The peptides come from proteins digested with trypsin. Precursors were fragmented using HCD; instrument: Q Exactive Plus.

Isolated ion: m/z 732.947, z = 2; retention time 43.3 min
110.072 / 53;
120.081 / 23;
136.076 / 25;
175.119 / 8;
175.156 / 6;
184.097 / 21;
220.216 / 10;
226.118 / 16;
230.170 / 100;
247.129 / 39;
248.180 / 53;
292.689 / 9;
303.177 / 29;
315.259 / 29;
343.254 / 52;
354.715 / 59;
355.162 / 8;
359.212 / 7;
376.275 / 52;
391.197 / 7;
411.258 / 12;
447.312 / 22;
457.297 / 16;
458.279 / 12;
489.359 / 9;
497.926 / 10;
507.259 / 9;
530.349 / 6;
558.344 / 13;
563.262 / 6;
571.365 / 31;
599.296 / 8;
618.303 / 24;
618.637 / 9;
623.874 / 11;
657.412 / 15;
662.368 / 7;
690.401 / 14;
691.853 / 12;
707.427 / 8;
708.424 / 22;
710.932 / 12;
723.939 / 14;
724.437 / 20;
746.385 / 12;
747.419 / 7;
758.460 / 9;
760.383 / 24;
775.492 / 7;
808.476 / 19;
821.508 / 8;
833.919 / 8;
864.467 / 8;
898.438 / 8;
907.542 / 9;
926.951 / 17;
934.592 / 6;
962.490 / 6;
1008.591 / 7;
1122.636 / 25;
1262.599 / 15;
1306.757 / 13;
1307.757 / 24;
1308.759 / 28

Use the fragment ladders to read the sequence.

Neutral precursor mass: 1463.879 Da, from m/z 732.947 at charge 2+.

y series (read from the C-terminus; start 19.018, water plus a proton):
y1 376.275: +357.257 = K(+229.16)
y2 489.359: +113.084 = L/I
y ion 707.427: +218.068 = a gap that fits A + M(+15.99), or M + S (order open)
y ion 808.476: +101.049 = T
y ion 907.542: +99.066 = V
y ion 1008.591: +101.049 = T
y ion 1122.636: +114.045 = N
MH+ minus the last y ion: 342.25 = L/I with the terminal +229.16

b ladder (N-terminus first), start = proton (1.007):
b1 343.254: +342.247 = L/I with the terminal +229.16
b2 457.297: +114.043 = N
b3 558.344: +101.047 = T
b4 657.412: +99.068 = V
b5 758.460: +101.048 = T
(MH+ - H2O) less the final b ion: 688.42 = residues not identified by this step

Reading, N- to C-terminus: [+229.1629]-LNTVT{218.068}LK[+229.1629] (unresolved stretches are given as masses). Any L could be I.

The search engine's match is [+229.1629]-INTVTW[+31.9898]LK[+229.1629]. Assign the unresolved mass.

Gap 218.068 -> W[+31.9898] (218.069)
Peptide mass: 1463.875 Da (calculated).

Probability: 0.90
Peaks accounted for: {"230.170": "intact tag", "315.259": "a(1)", "343.254": "b(1)", "376.275": "y(1)", "457.297": "b(2)", "489.359": "y(2)", "530.349": "a(3)", "558.344": "b(3)", "657.412": "b(4)", "690.401": "y(3)-NH3", "707.427": "y(3)", "723.939": "p-H2O^2", "724.437": "p-NH3^2", "758.460": "b(5)", "808.476": "y(4)", "907.542": "y(5)", "1008.591": "y(6)", "1122.636": "y(7)"}